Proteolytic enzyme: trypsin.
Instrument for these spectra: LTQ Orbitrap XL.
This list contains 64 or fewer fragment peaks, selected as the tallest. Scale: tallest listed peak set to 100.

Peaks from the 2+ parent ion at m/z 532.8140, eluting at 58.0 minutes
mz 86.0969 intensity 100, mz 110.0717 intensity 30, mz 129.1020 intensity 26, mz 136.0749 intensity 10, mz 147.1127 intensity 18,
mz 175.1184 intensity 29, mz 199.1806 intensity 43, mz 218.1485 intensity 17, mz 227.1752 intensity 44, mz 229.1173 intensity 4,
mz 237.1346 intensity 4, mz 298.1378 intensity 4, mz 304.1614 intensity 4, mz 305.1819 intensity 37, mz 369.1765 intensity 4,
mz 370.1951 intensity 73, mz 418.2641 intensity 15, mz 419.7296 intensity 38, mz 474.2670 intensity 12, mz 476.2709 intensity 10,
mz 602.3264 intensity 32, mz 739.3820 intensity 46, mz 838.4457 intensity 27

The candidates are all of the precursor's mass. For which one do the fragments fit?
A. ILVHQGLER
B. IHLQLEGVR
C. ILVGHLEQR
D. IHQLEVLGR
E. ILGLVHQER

The answer is A. Per candidate, the matched b and y ions number 10 for A, 2 for B, 7 for C, 2 for D and 6 for E.

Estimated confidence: very high, 99%
Peak assignments: imm(L/I) = 86.10 | imm(H) = 110.07 | y(1) = 175.12 | a(2) = 199.18 | b(2) = 227.18 | int VH = 237.13 | y(2) = 304.16 | y(6)^2+ = 370.20 | y(7)^2+ = 419.73 | y(4) = 474.27 | y(8)^2+ = 476.27 | y(5) = 602.33 | y(6) = 739.38 | y(7) = 838.45